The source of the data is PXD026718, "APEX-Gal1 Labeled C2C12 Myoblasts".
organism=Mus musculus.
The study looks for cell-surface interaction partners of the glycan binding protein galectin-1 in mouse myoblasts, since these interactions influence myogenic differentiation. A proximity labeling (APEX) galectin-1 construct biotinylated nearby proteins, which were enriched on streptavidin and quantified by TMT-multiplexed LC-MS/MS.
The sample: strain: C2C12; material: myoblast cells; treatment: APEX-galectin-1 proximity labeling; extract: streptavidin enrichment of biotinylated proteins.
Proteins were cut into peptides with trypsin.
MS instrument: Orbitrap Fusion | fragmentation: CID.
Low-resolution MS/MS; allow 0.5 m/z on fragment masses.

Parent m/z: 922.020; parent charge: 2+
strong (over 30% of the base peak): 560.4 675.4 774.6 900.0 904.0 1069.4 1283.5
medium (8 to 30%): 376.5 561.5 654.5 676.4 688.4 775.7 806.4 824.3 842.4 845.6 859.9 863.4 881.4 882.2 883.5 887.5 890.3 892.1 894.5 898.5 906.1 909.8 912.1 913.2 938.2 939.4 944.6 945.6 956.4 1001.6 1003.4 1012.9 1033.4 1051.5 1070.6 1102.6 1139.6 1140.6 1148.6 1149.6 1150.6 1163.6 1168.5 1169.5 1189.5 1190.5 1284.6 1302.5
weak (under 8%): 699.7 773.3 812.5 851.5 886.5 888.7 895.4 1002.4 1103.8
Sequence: LLDAQLSTGGIVDPSK[TMT6plex] (confident)
Modifications: a TMT 6/10/11-plex tag on K16; Formula: C78[13C]4H140N19[15N]O27; Intensity explained: 58%; Bond coverage: 9 of 15; Organism: Mus musculus; Measured neutral mass: 1842.025 Da; Stretches of unproven order: L1-L6, P14-S15
Explained peaks: [(376.5, "y(1) +K[TMT6plex]"), (560.4, "y(3) +PS"), (675.4, "y(4) +D"), (774.6, "y(5) +V"), (887.5, "y(6) +I"), (944.6, "y(7) +G"), (1001.6, "y(8) +G"), (1102.6, "y(9) +T"), (1189.5, "y(10) +S"), (654.5, "b(6)"), (842.4, "b(8) +ST"), (956.4, "b(10) +GG"), (1069.4, "b(11) +I"), (1168.5, "b(12) +V"), (1283.5, "b(13) +D"), (881.4, "b(9)-H2O"), (1051.5, "b(11)-H2O"), (913.2, "precursor-H2O(2+)"), (561.5, "y(3) 13C"), (676.4, "y(4) 13C"), (775.7, "y(5) 13C"), (888.7, "y(6) 13C"), (945.6, "y(7) 13C"), (1002.4, "y(8) 13C"), (1070.6, "b(11) 13C"), (1103.8, "y(9) 13C"), (1169.5, "b(12) 13C"), (1190.5, "y(10) 13C"), (1284.6, "b(13) 13C")]